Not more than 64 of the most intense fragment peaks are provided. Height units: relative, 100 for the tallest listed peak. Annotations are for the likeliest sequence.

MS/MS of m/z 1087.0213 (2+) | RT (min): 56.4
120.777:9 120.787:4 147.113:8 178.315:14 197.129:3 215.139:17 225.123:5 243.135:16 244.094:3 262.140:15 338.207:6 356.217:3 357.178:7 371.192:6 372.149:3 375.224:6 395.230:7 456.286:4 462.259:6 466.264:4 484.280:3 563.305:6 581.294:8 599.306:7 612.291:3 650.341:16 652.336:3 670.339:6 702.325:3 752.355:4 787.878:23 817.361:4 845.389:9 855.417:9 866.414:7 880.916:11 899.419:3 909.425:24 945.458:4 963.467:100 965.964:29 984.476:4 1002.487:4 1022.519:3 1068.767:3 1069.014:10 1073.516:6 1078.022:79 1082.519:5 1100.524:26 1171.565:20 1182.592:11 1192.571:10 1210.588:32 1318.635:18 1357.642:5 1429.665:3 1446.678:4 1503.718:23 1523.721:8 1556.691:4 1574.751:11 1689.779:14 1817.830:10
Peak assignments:
147.11: y1
215.14: a2
225.12: b2-H2O
243.14: b2
244.09: internal-GAD
262.14: y2
338.21: b3-H2O
356.22: b3
357.18: internal-LGAD
372.15: internal-DAGQ
375.22: y3
395.23: b4-H2O
456.29: a5
462.26: y4
466.26: b5-H2O
484.28: b5
563.31: y5
581.29: b6-H2O
599.31: b6
650.34: y6
652.34: b7-H2O
670.34: b7
752.36: y14²⁺
787.88: y15²⁺
845.39: y16²⁺
855.42: b9
866.41: y8
880.92: y17²⁺
909.43: y18²⁺
945.46: y9-H2O
963.47: y9
965.96: y19²⁺
984.48: b10-H2O
1002.49: b10
1022.52: y20²⁺
1073.52: b11
1078.02: precursor-H2O²⁺
1082.52: y10-H2O
1100.52: y10
1171.57: y11
1182.59: a12
1192.57: b12-H2O
1210.59: b12
1318.64: y12
1429.67: y13-NH3
1446.68: y13
1503.72: y14
1523.72: b15
1574.75: y15
1689.78: y16
1817.83: y18
Best hit: ELLGADAGQFAHPTDSTSLDK
ID confidence: high
Next best: none
Mods: none
Calculated mass: 2172.0335 Da
Bonds covered: 19 of 20
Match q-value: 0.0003

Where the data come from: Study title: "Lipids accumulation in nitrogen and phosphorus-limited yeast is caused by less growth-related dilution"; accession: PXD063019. The study covers Yarrowia lipolytica and Rhodotorula toruloides. Conditions of this sample: strain: IFO0880; material: cells; method: label-free data-dependent acquisition, Orbitrap Fusion Lumos. Digestion protease: trypsin. Fragmentation technique: HCD.